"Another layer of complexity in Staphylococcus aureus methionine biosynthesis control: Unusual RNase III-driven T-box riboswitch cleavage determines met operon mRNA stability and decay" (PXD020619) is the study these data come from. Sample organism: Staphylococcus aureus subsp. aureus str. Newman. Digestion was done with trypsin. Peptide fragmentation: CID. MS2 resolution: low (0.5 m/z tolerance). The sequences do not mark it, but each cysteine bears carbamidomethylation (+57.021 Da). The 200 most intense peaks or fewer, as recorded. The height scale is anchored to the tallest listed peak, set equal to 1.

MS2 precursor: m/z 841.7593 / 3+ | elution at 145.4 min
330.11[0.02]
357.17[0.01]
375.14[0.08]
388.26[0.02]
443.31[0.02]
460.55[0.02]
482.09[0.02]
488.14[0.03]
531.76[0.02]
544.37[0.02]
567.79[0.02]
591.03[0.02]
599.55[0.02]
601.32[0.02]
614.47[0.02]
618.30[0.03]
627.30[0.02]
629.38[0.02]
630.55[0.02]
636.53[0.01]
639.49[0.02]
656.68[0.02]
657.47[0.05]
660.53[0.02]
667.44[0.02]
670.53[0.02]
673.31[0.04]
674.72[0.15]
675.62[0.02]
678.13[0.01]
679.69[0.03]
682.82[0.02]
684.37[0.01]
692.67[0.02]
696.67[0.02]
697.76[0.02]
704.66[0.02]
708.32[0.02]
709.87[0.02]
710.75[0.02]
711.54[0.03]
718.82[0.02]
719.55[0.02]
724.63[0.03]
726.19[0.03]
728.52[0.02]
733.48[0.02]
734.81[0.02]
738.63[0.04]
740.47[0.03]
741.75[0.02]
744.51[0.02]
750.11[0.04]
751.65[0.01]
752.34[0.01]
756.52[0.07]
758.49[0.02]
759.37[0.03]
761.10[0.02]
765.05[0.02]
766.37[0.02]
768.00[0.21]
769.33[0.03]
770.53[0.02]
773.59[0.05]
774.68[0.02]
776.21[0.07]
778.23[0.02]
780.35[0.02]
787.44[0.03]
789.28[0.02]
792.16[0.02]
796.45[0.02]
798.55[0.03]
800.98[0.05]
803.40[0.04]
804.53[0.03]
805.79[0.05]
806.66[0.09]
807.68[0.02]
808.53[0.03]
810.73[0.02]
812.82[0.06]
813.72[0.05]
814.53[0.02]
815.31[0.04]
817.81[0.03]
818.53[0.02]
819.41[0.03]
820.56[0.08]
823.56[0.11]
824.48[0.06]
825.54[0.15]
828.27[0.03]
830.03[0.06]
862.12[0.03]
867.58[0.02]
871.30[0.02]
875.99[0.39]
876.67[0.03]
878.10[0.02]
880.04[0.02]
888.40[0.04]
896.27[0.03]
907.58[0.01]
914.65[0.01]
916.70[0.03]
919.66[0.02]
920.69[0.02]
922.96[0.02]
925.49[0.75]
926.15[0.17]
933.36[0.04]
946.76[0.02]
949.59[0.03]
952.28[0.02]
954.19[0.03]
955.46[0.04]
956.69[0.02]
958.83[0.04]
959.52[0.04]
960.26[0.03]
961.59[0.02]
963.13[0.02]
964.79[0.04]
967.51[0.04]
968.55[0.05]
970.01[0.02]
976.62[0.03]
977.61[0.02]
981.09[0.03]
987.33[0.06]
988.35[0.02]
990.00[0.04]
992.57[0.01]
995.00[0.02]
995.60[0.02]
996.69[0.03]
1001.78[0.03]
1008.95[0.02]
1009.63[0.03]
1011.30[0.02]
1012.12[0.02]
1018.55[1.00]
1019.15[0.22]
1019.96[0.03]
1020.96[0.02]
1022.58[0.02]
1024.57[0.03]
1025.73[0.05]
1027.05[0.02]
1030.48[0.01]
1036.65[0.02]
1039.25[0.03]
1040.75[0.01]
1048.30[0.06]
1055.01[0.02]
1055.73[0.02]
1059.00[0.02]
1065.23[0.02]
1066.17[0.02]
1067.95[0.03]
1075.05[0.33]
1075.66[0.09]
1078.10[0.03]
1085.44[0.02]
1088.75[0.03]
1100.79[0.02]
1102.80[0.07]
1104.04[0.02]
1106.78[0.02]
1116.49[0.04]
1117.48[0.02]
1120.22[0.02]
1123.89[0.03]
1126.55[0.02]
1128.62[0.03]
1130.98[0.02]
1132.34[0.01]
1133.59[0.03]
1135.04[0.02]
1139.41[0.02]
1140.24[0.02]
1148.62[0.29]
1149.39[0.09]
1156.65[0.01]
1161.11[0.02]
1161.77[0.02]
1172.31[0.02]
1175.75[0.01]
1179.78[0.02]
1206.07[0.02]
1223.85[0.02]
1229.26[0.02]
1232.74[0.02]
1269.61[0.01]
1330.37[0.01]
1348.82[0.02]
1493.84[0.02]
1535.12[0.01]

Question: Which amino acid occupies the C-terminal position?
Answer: Arginine, written R.

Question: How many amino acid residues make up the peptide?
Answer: It has 20 residues.

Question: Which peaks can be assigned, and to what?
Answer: 375.14 [b3]; 488.14 [b4]; 618.30 [y5]; 674.72 [y11++]; 768.00 [y12++]; 825.54 [y13++]; 875.99 [y14++]; 925.49 [y15++]; 1018.55 [y16++]; 1075.05 [y17++]; 1148.62 [y18++]

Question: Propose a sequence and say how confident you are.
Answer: LNFLWVTDWPLLEYDEDAKR
Probability correct: 0.99

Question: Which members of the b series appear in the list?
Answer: b3 and b4.

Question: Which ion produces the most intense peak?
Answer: Peak at m/z 1018.55, assigned y16++: the last 16 residues (WVTDWPLLEYDEDAKR), charge 2+.

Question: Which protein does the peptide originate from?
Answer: Aspartate--tRNA ligase (aspS, A6QHH2), residues 427 to 446.

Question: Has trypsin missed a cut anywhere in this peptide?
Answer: Missed sites: 1, after K19.